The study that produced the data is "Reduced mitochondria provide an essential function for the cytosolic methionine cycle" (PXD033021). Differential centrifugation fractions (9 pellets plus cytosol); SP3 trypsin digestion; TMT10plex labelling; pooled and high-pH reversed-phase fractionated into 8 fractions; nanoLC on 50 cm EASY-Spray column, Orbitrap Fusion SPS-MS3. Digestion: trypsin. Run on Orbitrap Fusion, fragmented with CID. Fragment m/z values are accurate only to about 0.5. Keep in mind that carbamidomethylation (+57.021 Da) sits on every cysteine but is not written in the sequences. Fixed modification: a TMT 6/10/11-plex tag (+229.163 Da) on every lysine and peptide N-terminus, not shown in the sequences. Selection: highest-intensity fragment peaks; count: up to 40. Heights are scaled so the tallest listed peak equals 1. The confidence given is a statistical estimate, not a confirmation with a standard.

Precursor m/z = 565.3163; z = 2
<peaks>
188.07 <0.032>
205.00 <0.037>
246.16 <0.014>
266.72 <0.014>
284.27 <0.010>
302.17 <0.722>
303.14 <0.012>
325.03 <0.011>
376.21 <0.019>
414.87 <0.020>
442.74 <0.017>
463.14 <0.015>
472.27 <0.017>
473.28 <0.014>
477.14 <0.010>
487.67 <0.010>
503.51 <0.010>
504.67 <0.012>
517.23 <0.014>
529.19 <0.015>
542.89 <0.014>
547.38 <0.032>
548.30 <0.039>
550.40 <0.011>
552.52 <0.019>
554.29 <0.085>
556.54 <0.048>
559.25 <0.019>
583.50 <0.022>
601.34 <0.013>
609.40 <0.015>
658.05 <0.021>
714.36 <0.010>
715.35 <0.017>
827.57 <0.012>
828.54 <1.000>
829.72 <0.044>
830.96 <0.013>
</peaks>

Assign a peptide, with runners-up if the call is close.
WLEGLPW
Estimated confidence: 99%

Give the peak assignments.
188.07 -> y1-NH3 | 205.00 -> y1 | 302.17 -> y2 | 556.54 -> prec-H2O++ | 828.54 -> b5 | 829.72 -> b5 13C

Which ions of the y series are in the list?
y1 and y2.

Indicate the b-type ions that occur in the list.
b5.